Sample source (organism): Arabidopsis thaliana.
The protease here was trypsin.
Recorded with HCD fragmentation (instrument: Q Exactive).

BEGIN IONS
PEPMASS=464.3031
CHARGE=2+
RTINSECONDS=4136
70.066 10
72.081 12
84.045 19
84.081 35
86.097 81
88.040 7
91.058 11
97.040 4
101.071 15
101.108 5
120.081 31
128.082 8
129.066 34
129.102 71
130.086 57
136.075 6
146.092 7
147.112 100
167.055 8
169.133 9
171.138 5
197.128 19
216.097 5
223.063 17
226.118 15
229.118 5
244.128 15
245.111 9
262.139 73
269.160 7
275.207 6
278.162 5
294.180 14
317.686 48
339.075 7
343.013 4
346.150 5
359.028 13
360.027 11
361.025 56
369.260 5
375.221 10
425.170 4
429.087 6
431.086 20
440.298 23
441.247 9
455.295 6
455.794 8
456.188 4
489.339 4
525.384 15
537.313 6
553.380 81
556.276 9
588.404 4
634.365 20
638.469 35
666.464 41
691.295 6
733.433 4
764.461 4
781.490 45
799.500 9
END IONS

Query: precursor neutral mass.
That works out to 926.592 Da: (m/z − 1.00728) × 2.

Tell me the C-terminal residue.
Lysine, i.e. K.

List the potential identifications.
RLVALIDK
Assignment confidence: 98%

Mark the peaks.
72.081  imm. V
84.081  imm. K-NH3
86.097  imm. L/I
88.040  imm. D
101.108  imm. K
129.102  y1-H2O
130.086  y1-NH3
147.112  y1
229.118  int. ID
244.128  y2-H2O
245.111  y2-NH3
262.139  y2
369.260  b3
375.221  y3
440.298  b4
455.295  p-H2O^2
525.384  a5
553.380  b5
638.469  a6
666.464  b6
764.461  b7-NH3
781.490  b7

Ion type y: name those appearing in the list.
y1, y2 and y3.

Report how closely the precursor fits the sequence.
Expected m/z 464.3029; deviation +0.4 ppm.